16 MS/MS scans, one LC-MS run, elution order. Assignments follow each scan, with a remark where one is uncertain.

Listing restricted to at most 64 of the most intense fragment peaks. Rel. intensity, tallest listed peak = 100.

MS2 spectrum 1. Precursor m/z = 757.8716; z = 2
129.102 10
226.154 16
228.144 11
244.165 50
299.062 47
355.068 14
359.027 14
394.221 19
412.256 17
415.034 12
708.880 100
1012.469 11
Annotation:
* 244.165 = y2 +PK
* 412.256 = y4 +PA
* 228.144 = b2 +RA
* 129.102 = y1-H2O
* 226.154 = y2-H2O
* 394.221 = b4-H3PO4
* 708.880 = precursor-H3PO4(2+)
Candidate sequences:
1. RAPS[+79.9663]PKEDAAPAPK 90%

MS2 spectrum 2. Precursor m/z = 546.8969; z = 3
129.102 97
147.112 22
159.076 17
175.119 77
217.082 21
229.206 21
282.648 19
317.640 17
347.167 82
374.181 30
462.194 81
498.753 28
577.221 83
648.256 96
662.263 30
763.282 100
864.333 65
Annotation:
* 175.119 = y1 +R
* 347.167 = y3 +GD
* 462.194 = y4 +D
* 577.221 = y5 +D
* 648.256 = y6 +A
* 763.282 = y7 +D
* 864.333 = y8 +T
* 217.082 = b3(2+) +HKS[+79.9663]
* 662.263 = b6 +TGA
* 282.648 = b6-H3PO4(2+)
* 159.076 = int TG
Candidate sequences:
1. HKS[+79.9663]TGALTDADDGDR 55%
2. HKST[+79.9663]GALTDADDGDR 40%
These differ only in where the modification sits.

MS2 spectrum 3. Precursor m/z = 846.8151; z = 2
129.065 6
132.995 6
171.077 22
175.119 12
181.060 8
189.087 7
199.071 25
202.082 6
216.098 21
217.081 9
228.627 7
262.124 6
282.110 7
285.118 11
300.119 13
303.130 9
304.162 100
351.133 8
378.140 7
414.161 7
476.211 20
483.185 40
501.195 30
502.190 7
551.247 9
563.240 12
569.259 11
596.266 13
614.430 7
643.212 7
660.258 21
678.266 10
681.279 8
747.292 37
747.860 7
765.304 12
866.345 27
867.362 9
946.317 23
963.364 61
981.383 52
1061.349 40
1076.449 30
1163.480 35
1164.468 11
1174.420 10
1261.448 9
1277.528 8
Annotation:
* 175.119 = y1 +R
* 304.162 = y2 +E
* 476.211 = y4 +GD
* 563.240 = y5 +S
* 678.266 = y6 +D
* 765.304 = y7 +S
* 946.317 = y8 +T[+79.9663]
* 1061.349 = y9 +D
* 1174.420 = y10 +L
* 1261.448 = y11 +S
* 217.081 = b2 +ES
* 660.258 = y6-H2O
* 747.292 = y7-H2O
* 963.364 = y9-H3PO4
* 1076.449 = y10-H3PO4
* 1163.480 = y11-H3PO4
* 1277.528 = y12-H3PO4
* 199.071 = b2-H2O
* 300.119 = b3-H2O
* 414.161 = b4-H2O
* 501.195 = b5-H2O
* 189.087 = a2
* 202.082 = int NS
* 216.098 = int TN
* 285.118 = int STN-H2O
* 303.130 = int STN
Candidate sequences:
1. ESTNSLDT[+79.9663]SDSGDER 50%
2. ESTNSLDTS[+79.9663]DSGDER 45%
These differ only in where the modification sits.

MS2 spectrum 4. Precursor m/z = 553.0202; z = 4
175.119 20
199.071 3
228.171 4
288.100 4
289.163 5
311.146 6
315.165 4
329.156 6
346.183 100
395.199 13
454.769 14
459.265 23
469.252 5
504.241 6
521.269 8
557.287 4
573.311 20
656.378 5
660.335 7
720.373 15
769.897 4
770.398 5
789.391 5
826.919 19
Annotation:
* 175.119 = y1 +R
* 289.163 = y2 +N
* 346.183 = y3 +G
* 459.265 = y4 +I
* 573.311 = y5 +N
* 660.335 = y6 +S
* 789.391 = y7 +E
* 395.199 = y7(2+)
* 228.171 = b2 +KV
* 329.156 = y3-NH3
* 769.897 = b14-H3PO4(2+)
* 826.919 = b15-H3PO4(2+)
* 315.165 = int SNI
* 770.398 = b14-H3PO4(2+) iso1
Candidate sequences:
1. KVSEEAS[+79.9663]KRPLDESNIGNR 50%
2. KVS[+79.9663]EEASKRPLDESNIGNR 40%
These differ only in where the modification sits.

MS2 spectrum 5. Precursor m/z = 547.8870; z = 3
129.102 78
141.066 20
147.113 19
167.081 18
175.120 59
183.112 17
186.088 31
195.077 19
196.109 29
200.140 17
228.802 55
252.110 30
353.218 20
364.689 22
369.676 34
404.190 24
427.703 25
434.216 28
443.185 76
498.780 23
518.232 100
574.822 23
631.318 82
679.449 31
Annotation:
* 175.120 = y1 +R
* 404.190 = y3 +ND
* 518.232 = y4 +N
* 631.318 = y5 +L
* 364.689 = y6(2+) +P
* 252.110 = b2 +HN
* 434.216 = b4-H3PO4
Candidate sequences:
1. HNS[+79.9663]ISAGS[+79.9663]PLNNDR 45%
2. HNSIS[+79.9663]AGS[+79.9663]PLNNDR 35%
3. HNS[+79.9663]IS[+79.9663]AGSPLNNDR 15%
These differ only in where the modification sits.

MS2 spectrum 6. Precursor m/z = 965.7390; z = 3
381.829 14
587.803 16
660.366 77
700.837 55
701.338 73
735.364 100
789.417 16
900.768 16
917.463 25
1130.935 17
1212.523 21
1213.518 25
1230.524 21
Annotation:
* 660.366 = y6
* 789.417 = y7 +E
* 917.463 = y8 +Q
* 587.803 = y10(2+) +KE
* 735.364 = y13-H3PO4(2+)
* 1230.524 = b11-H3PO4
Candidate sequences:
1. EFDKNDSES[+79.9663]PVPS[+79.9663]EKEQEPTTVSR 45%
2. EFDKNDS[+79.9663]ESPVPS[+79.9663]EKEQEPTTVSR 10%
These differ only in where the modification sits.

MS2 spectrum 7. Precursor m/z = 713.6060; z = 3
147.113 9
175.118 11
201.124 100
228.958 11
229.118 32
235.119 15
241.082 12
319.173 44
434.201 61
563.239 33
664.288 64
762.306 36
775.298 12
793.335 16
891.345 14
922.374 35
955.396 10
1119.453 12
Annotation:
* 175.118 = y1 +R
* 319.173 = y3 +GS
* 434.201 = y4 +D
* 563.239 = y5 +E
* 664.288 = y6 +T
* 793.335 = y7 +E
* 922.374 = y8 +E
* 229.118 = b2 +DI
* 1119.453 = b10-H3PO4
* 201.124 = a2
* 235.119 = int PH
Candidate sequences:
1. DIPHEDVS[+79.9663]DEEETEDGSR 90%

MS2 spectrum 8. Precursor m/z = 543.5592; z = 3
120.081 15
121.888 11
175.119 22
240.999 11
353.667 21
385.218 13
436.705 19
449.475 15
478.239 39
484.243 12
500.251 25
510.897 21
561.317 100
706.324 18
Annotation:
* 175.119 = y1 +R
* 561.317 = y5
* 385.218 = b3 +RLD
* 500.251 = b4 +D
* 706.324 = b6-H3PO4
* 353.667 = b6-H3PO4(2+)
* 510.897 = precursor-H3PO4(3+)
* 120.081 = F immonium
Candidate sequences:
1. RLDDHS[+79.9663]PS[+79.9663]PAAFR 90%

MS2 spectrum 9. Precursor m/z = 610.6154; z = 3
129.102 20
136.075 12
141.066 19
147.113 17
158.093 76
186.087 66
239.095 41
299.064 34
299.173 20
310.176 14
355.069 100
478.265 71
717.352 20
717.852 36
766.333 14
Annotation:
* 147.113 = y1 +K
* 310.176 = y2 +Y
* 478.265 = y4 +PA
* 766.333 = y14(2+)
* 186.087 = b2 +NA
* 299.173 = b3 +I
* 129.102 = y1-H2O
* 717.352 = y14-H3PO4(2+)
* 158.093 = a2
* 136.075 = Y immonium
Candidate sequences:
1. NAIGGAES[+79.9663]ESEKVPAYK 45%
2. NAIGGAESES[+79.9663]EKVPAYK 40%
These differ only in where the modification sits.

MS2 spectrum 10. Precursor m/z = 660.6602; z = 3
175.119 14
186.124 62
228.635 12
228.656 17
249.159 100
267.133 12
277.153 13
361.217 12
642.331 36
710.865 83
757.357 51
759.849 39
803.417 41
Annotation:
* 175.119 = y1 +R
* 361.217 = y3 +VS
* 642.331 = y6 +SGH
* 757.357 = y7 +D
* 759.849 = y14(2+)
* 277.153 = b2 +YL
* 710.865 = y14-H3PO4(2+)
* 803.417 = y16-H3PO4(2+)
* 249.159 = a2
* 186.124 = int GK
Candidate sequences:
1. YLGKPPS[+79.9663]VTSIDSGHVSR 40%
2. YLGKPPSVT[+79.9663]SIDSGHVSR 25%
3. YLGKPPSVTS[+79.9663]IDSGHVSR 25%
These differ only in where the modification sits.

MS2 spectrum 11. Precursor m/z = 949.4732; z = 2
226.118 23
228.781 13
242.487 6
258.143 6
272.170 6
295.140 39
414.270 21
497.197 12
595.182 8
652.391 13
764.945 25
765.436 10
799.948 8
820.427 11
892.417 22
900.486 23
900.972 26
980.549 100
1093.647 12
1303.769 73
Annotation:
* 414.270 = y4
* 980.549 = y9
* 1093.647 = y10 +I
* 1303.769 = y12 +PL
* 652.391 = y12(2+)
* 764.945 = y14(2+) +PQ
* 595.182 = b5
* 497.197 = b5-H3PO4
* 820.427 = b8-H3PO4
* 900.486 = precursor-H3PO4(2+)
* 226.118 = int PQ
Candidate sequences:
1. SDS[+79.9663]PQPLIPSRPEPAVK 55%
2. S[+79.9663]DSPQPLIPSRPEPAVK 35%
These differ only in where the modification sits.

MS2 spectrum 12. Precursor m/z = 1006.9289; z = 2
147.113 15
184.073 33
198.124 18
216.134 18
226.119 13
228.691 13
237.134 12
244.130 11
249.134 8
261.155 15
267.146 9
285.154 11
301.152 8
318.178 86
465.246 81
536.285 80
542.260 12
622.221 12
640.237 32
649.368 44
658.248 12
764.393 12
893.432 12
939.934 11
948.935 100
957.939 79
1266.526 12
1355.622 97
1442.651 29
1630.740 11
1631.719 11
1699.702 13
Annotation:
* 147.113 = y1 +K
* 261.155 = y2 +N
* 318.178 = y3 +G
* 465.246 = y4 +F
* 536.285 = y5 +A
* 649.368 = y6 +I
* 764.393 = y7 +D
* 893.432 = y8 +E
* 1355.622 = y12
* 1442.651 = y13 +S
* 1630.740 = y15 +TS
* 216.134 = b2 +KS
* 658.248 = b6
* 244.130 = y2-NH3
* 301.152 = y3-NH3
* 198.124 = b2-H2O
* 285.154 = b3-H3PO4
* 640.237 = b6-H2O
* 1266.526 = b12-H3PO4
* 957.939 = precursor-H3PO4(2+)
Candidate sequences:
1. KSS[+79.9663]TSSPSYDEDIAFGNK 55%
2. KS[+79.9663]STSSPSYDEDIAFGNK 25%
3. KSSTSS[+79.9663]PSYDEDIAFGNK 10%
4. KSST[+79.9663]SSPSYDEDIAFGNK 5%
These differ only in where the modification sits.

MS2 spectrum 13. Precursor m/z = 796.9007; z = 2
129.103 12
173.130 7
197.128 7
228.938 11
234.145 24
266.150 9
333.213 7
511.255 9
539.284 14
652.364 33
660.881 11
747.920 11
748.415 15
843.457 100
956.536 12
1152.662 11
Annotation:
* 234.145 = y2 +SK
* 333.213 = y3 +V
* 843.457 = y8
* 956.536 = y9 +I
* 1152.662 = y11 +PV
* 129.103 = y1-H2O
* 660.881 = y13-H3PO4(2+)
* 539.284 = b6-H3PO4
* 652.364 = b7-H3PO4
* 197.128 = int PV
Candidate sequences:
1. SSVS[+79.9663]PVIPNEAVVSK 85%

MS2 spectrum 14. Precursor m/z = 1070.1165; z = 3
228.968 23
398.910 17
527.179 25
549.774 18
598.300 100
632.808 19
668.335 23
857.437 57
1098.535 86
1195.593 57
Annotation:
* 857.437 = y7
* 1098.535 = y10 +PGS
* 549.774 = y10(2+)
* 1195.593 = y11 +P
* 598.300 = y11(2+)
* 632.808 = y12-H3PO4(2+)
* 668.335 = y13-H3PO4(2+)
Candidate sequences:
1. KPVES[+79.9663]AEESSATDYNSAS[+79.9663]PPGSPDEEVLR 10%
2. KPVESAEES[+79.9663]SATDYNSAS[+79.9663]PPGSPDEEVLR 10%
3. KPVESAEESS[+79.9663]ATDYNSAS[+79.9663]PPGSPDEEVLR 10%
4. KPVESAEESSATDYNS[+79.9663]AS[+79.9663]PPGSPDEEVLR 5%
These differ only in where the modification sits.

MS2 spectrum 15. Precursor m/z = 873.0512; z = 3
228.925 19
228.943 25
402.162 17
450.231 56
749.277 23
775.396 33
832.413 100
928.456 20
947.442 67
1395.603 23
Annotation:
* 450.231 = y4
* 775.396 = y7 +PLD
* 832.413 = y8 +G
* 947.442 = y9 +D
* 928.456 = b8
* 1395.603 = y13-H3PO4
Candidate sequences:
1. KSPSHLDYPVSES[+79.9663]YDGPLDSTSR 45%
2. KSPSHLDYPVS[+79.9663]ESYDGPLDSTSR 40%
These differ only in where the modification sits.

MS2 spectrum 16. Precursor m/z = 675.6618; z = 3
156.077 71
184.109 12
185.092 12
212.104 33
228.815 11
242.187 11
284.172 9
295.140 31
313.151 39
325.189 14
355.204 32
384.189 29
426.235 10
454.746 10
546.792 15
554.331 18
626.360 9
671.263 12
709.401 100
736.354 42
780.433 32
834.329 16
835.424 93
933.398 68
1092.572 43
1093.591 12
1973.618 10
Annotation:
* 156.077 = y1 +H
* 284.172 = y2 +K
* 709.401 = y6
* 355.204 = y6(2+)
* 780.433 = y7 +A
* 454.746 = y8(2+) +Q
* 1092.572 = y10 +PS
* 546.792 = y10(2+)
* 242.187 = b2 +KL
* 671.263 = b5 +S[+79.9663]MM
* 834.329 = b6 +Y
* 933.398 = b7 +V
* 184.109 = y3-H2O(2+)
* 736.354 = b6-H3PO4
* 835.424 = b7-H3PO4
* 185.092 = int PS
* 212.104 = int PN
* 295.140 = int PSQ-H2O
* 313.151 = int PSQ
* 325.189 = int PNI
* 384.189 = int PSQA
* 426.235 = int PNIT
* 554.331 = int PNITK
Candidate sequences:
1. KLS[+79.9663]MMYVPSQAPNITKH 99%

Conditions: Organism(s): Caenorhabditis elegans. Young adult worms sonicated in PTS buffer; biotinylated proteins enriched on streptavidin agarose; reduced, alkylated, trypsin digested, detergent removed, C18 desalted. The sample: material: whole animals, neuronal proteins labelled by TurboID; genotype: pan-neuronal pkc-1(A160E) gain of function; pan-neuronal TurboID; time: young adult; extract: streptavidin-enriched proteins, phosphopeptides. enzyme=trypsin. Instrument used: Q Exactive HF. Fragmentation used: HCD.